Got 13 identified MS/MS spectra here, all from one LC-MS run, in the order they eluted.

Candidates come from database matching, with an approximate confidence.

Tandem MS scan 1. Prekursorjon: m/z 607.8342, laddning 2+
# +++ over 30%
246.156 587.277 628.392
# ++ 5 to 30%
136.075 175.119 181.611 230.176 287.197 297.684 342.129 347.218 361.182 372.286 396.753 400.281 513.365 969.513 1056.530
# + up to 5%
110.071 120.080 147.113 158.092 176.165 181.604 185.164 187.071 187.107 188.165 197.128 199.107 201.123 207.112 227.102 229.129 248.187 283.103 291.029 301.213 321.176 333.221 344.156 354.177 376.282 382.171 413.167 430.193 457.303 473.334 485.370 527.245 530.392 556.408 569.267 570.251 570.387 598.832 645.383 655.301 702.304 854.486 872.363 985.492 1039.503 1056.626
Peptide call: [TMT6plex]-GILDPEDAR
Confidence: 99%
Matched peaks: 158.09: y1-NH3, 175.12: y1, 187.07: int. DA, 199.11: int. PE-CO, 227.10: int. PE, 229.13: y2-NH3, 246.16: y2, 287.20: b1, 342.13: int. DPE, 344.16: y3-NH3, 361.18: y3, 372.29: a2, 400.28: b2, 413.17: int. PEDA, 485.37: a3, 513.37: b3, 569.27: y5-H2O, 570.25: y5-NH3, 587.28: y5, 598.83: precursor-H2O(2+), 628.39: b4, 702.30: y6, 854.49: b6, 969.51: b7

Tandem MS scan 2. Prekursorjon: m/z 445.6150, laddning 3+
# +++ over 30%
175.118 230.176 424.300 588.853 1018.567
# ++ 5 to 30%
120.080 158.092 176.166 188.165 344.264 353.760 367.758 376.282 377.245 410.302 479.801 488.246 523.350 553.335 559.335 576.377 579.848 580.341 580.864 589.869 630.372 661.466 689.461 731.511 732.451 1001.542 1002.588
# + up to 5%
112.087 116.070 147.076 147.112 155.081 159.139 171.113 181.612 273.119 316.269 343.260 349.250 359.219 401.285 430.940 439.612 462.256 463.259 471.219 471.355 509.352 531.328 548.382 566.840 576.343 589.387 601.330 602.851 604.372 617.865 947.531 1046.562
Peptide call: [TMT6plex]-FK[TMT6plex]LPTDR
Confidence: 95%
Matched peaks: 112.09: immonium R-NH3, 120.08: immonium F, 158.09: y1-NH3, 175.12: y1, 273.12: y2-NH3, 349.25: a1, 367.76: b2(2+), 377.25: b1, 424.30: b3(2+), 439.61: precursor-H2O(3+), 471.22: y4-NH3, 479.80: y6(2+), 488.25: y4, 523.35: b5(2+), 580.86: b6(2+), 601.33: y5

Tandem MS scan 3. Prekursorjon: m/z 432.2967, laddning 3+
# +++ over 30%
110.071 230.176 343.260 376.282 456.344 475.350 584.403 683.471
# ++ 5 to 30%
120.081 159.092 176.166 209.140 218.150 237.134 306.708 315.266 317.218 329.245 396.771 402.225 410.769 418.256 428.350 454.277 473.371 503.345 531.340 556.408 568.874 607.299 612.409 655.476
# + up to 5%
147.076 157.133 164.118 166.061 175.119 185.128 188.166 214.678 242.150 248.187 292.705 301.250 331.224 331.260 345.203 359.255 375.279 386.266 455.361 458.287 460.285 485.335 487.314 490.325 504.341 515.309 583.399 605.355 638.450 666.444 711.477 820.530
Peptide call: [TMT6plex]-IIQVHVK[TMT6plex]
Confidence: 99%
Matched peaks: 110.07: immonium H, 306.71: y3(2+), 315.27: a1, 343.26: b1, 359.26: y1-NH3, 376.28: y1, 410.77: b5(2+), 428.35: a2, 456.34: b2, 475.35: y2, 556.41: a3, 584.40: b3, 612.41: y3, 655.48: a4, 666.44: b4-NH3, 683.47: b4, 711.48: y4, 820.53: b5

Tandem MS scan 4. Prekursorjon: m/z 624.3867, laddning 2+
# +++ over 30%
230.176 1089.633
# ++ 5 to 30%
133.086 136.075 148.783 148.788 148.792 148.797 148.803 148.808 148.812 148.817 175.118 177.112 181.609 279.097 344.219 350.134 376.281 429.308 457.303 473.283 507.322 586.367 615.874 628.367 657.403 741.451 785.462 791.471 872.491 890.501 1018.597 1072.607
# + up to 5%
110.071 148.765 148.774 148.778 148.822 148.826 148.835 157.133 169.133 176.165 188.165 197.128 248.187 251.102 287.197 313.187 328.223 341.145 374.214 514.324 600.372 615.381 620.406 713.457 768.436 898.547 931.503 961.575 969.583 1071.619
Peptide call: [TMT6plex]-GGLGNLMK[TMT6plex]
Confidence: 99%
Matched peaks: 287.20: b1, 344.22: b2, 376.28: y1, 429.31: a3, 457.30: b3, 507.32: y2, 514.32: b4, 600.37: a5, 615.38: precursor-H2O(2+), 615.87: precursor-NH3(2+), 620.41: y3, 628.37: b5, 713.46: a6, 741.45: b6, 791.47: y5, 872.49: b7, 961.58: y7

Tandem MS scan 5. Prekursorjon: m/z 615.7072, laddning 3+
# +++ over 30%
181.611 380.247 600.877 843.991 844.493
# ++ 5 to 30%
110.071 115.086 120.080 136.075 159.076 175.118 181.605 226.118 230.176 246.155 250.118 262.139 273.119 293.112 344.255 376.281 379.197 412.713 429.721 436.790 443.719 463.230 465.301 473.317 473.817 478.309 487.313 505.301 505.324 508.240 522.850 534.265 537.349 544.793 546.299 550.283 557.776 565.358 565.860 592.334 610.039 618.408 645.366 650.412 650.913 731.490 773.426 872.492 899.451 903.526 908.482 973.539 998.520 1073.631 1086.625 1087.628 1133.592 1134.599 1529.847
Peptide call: [TMT6plex]-K[TMT6plex]GDLTVGAVLSGNR
Confidence: 99%
Matched peaks: 175.12: y1, 380.25: b3(2+), 436.79: b4(2+), 478.31: b5-H2O(2+), 487.31: b5(2+), 546.30: y5, 565.36: b7(2+), 565.86: b7(2+) iso1, 592.33: y12-H2O(2+), 600.88: b8(2+), 610.04: precursor-NH3(3+), 645.37: y6, 650.41: b9(2+), 650.91: b9(2+) iso1, 731.49: a3, 773.43: y8, 872.49: y9, 973.54: y10, 1086.63: y11, 1087.63: y11 iso1

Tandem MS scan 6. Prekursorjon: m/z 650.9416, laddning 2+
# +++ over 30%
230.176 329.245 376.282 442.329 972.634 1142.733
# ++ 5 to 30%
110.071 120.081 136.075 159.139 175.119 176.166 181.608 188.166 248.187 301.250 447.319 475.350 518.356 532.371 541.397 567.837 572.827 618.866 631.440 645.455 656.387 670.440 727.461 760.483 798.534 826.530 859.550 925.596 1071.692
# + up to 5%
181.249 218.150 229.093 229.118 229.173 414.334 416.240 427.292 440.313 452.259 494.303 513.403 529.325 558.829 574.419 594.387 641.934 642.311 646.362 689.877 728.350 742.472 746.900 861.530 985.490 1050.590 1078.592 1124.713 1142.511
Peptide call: [TMT6plex]-VIVEGVVK[TMT6plex]
Confidence: 99%
Matched peaks: 301.25: a1, 329.25: b1, 376.28: y1, 414.33: a2, 442.33: b2, 475.35: y2, 513.40: a3, 541.40: b3, 574.42: y3, 631.44: y4, 641.93: precursor-H2O(2+), 670.44: b4, 727.46: b5, 742.47: y5-H2O, 760.48: y5, 798.53: a6, 826.53: b6, 859.55: y6, 925.60: b7, 972.63: y7

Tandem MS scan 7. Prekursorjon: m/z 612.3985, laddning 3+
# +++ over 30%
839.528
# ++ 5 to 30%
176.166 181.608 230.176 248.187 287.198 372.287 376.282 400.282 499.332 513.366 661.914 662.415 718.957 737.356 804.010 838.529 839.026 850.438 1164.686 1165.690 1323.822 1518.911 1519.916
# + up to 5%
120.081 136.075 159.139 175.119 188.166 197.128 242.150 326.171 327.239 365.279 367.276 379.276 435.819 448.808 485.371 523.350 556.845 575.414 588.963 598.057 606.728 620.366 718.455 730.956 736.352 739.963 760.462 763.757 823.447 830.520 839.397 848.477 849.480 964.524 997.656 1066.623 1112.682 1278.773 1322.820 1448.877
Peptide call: [TMT6plex]-GILPIDTYK[TMT6plex]K[TMT6plex]
Confidence: 99%
Matched peaks: 136.08: immonium Y, 287.20: b1, 367.28: y2(2+), 372.29: a2, 376.28: y1, 400.28: b2, 448.81: y3(2+), 485.37: a3, 499.33: y4(2+), 513.37: b3, 556.85: y5(2+), 606.73: precursor-NH3(3+), 661.91: y7(2+), 662.42: y7(2+) iso1, 718.46: y8(2+), 718.96: y8(2+) iso1, 838.53: b6, 997.66: y4, 1112.68: y5, 1322.82: y7, 1323.82: y7 iso1

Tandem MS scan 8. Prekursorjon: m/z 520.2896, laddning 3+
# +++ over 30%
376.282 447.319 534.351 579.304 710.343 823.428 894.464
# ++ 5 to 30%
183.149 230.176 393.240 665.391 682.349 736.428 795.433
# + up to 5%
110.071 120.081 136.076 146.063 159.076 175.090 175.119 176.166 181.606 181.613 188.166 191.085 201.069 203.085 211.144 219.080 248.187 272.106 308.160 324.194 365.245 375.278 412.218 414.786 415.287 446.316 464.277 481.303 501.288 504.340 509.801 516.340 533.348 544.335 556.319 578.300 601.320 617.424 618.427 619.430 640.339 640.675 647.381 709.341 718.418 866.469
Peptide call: [TMT6plex]-YADMLAMSAK[TMT6plex]
Confidence: 99%
Matched peaks: 136.08: immonium Y, 159.08: int. SA, 324.19: y4-H2O(2+), 365.25: a1, 376.28: y1, 393.24: b1, 447.32: y2, 464.28: b2, 516.34: y3-H2O, 534.35: y3, 579.30: b3, 647.38: y4-H2O, 665.39: y4, 682.35: a4, 710.34: b4, 718.42: y5-H2O, 736.43: y5, 795.43: a5, 823.43: b5, 866.47: a6, 894.46: b6

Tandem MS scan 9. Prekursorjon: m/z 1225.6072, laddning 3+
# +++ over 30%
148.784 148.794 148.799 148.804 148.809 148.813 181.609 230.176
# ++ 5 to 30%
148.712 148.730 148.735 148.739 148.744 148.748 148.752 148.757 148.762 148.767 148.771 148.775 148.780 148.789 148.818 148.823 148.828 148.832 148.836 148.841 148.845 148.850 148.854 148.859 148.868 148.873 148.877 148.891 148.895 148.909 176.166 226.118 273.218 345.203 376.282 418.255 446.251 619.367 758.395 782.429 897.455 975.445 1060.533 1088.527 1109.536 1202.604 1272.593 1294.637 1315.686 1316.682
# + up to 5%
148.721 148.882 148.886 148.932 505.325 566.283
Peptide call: [TMT6plex]-DTPQSC[Carbamidomethyl]GLPPIEEYK[TMT6plex]NDYPDDYNEK[TMT6plex]
Confidence: 90%
Matched peaks: 345.20: b1, 376.28: y1, 418.26: a2, 446.25: b2, 505.33: y2, 619.37: y3, 758.40: b5, 782.43: y4, 897.46: y5, 975.45: b7, 1060.53: a8, 1088.53: b8, 1109.54: y7, 1272.59: y8

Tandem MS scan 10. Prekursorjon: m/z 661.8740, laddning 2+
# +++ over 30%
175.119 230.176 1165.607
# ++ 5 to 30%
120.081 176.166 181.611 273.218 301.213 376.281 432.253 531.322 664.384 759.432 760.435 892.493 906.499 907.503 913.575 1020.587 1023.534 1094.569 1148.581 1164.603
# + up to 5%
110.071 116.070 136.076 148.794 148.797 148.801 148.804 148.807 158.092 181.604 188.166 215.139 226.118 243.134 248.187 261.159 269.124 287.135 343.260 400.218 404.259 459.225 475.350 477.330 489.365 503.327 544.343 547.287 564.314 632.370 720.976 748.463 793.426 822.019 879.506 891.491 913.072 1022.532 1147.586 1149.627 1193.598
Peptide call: [TMT6plex]-AMVEVFLER
Confidence: 99%
Matched peaks: 120.08: immonium F, 158.09: y1-NH3, 175.12: y1, 287.14: y2-NH3, 301.21: b1, 400.22: y3-NH3, 404.26: a2, 432.25: b2, 503.33: a3, 531.32: b3, 547.29: y4-NH3, 564.31: y4, 759.43: b5, 891.49: y7, 906.50: b6, 1022.53: y8

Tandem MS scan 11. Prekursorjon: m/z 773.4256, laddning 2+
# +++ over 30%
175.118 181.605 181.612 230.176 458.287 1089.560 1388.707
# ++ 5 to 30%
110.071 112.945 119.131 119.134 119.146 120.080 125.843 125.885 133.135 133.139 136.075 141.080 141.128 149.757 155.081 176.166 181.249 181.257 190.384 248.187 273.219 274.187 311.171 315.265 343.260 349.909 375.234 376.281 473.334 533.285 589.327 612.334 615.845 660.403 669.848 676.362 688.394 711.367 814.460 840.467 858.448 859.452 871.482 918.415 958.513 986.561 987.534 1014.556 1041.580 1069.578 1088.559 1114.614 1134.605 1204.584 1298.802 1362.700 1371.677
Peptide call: [TMT6plex]-LDMVPVEC[Carbamidomethyl]VVR
Confidence: 99%
Matched peaks: 175.12: y1, 274.19: y2, 315.27: a1, 343.26: b1, 458.29: b2, 533.29: y4, 589.33: b3, 688.39: b4, 858.45: y7, 1088.56: y9

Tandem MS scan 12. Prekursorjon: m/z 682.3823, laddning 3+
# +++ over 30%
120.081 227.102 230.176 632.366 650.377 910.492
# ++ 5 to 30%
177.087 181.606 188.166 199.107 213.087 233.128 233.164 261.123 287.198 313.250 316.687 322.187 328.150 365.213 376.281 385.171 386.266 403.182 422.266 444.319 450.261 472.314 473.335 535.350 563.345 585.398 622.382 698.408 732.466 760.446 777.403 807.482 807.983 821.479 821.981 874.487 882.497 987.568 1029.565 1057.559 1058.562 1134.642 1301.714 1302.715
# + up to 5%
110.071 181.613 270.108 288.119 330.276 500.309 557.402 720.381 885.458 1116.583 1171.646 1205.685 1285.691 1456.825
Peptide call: [TMT6plex]-IDFDGPLEVDQNPK[TMT6plex]
Confidence: 90%
Matched peaks: 120.08: immonium F, 376.28: y1, 473.34: y2, 698.41: y4-NH3, 720.38: b4, 777.40: b5, 1058.56: y7, 1116.58: b8, 1171.65: y8

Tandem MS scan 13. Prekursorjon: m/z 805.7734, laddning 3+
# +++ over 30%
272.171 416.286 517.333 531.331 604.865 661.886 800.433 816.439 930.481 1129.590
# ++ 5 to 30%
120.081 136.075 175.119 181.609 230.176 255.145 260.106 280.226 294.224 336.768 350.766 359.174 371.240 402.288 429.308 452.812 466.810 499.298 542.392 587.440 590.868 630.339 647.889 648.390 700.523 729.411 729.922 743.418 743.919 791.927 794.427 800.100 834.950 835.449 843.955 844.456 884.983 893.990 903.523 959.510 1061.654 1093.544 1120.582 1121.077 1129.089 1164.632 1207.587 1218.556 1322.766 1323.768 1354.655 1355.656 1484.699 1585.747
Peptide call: [TMT6plex]-K[TMT6plex]LMTEFNYNSVMQVPR
Confidence: 99%
Matched peaks: 120.08: immonium F, 136.08: immonium Y, 175.12: y1, 255.15: y2-NH3, 260.11: int. MQ, 272.17: y2, 350.77: b2(2+), 359.17: int. VMQ, 371.24: y3, 416.29: b3(2+), 466.81: b4(2+), 499.30: y4, 531.33: b5(2+), 604.87: b6(2+), 630.34: y5, 661.89: b7(2+), 700.52: b2, 729.41: y6, 743.42: b8(2+), 743.92: b8(2+) iso1, 791.93: b9-NH3(2+), 800.10: precursor-NH3(3+), 800.43: b9(2+), 816.44: y7, 834.95: b10-H2O(2+), 835.45: b10-NH3(2+), 843.96: b10(2+), 844.46: b10(2+) iso1, 884.98: b11-NH3(2+), 930.48: y8, 1061.65: b5, 1093.54: y9, 1121.08: b15(2+), 1207.59: y10, 1322.77: b7, 1323.77: b7 iso1, 1354.66: y11, 1355.66: y11 iso1

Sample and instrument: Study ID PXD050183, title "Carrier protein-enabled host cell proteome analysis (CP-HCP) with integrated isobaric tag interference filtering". In terms of species, the sample is from Escherichia coli. The study tests how a high-abundance recombinant protein (BSA) interferes with quantification of E. coli host cell proteins in TMT-multiplexed carrier-proteome experiments. It compares MS2 and MS3 (SPS with real-time search) acquisition methods and introduces an interference detection channel to flag co-isolation and co-fragmentation. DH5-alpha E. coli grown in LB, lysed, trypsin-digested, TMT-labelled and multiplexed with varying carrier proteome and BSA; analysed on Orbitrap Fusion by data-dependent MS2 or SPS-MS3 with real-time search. The sample: strain: DH5-alpha; material: cell lysate digest; medium: LB broth. Proteolysis: trypsin. Note that the data were acquired on Orbitrap Fusion with HCD fragmentation.